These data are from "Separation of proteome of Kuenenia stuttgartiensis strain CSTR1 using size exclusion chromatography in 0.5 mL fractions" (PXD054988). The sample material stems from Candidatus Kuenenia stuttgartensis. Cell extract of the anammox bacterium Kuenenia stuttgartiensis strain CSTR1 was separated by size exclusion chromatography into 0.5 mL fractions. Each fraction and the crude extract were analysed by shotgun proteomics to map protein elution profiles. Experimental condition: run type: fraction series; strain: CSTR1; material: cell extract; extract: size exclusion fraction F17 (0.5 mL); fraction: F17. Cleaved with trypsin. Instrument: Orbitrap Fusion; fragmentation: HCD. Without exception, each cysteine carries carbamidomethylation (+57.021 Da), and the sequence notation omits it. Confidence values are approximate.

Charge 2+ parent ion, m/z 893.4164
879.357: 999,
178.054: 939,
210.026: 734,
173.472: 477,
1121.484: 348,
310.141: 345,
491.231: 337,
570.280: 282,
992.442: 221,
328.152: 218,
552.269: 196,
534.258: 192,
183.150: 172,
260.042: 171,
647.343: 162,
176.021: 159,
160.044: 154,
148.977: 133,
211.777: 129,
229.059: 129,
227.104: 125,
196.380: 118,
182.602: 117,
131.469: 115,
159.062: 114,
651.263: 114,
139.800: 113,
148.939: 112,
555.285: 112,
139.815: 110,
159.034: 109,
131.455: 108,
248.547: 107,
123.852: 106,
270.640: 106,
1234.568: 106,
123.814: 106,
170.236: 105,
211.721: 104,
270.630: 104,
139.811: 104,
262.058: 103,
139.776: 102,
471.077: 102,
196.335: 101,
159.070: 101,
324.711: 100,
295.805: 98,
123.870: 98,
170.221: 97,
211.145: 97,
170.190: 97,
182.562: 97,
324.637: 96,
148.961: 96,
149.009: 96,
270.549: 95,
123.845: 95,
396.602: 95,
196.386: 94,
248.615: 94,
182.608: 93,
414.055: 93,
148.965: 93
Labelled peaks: 310.14 int. PET-H2O | 328.15 int. PET | 491.23 y4 | 534.26 b5-H2O | 552.27 b5 | 570.28 int. PETIE | 647.34 b6-H2O | 651.26 y5 | 879.36 y7 | 992.44 y8 | 1121.48 y9 | 1234.57 y10
Candidates, best first: {"[-17.0265]-QIPETIELPMCPSCK": 0.90}
Modifications: cyclisation to pyroglutamate on the N-terminus; Elemental formula: C76H124N18O25S3; Cleavages seen: 6 of 14; Precursor neutral mass: 1784.818 Da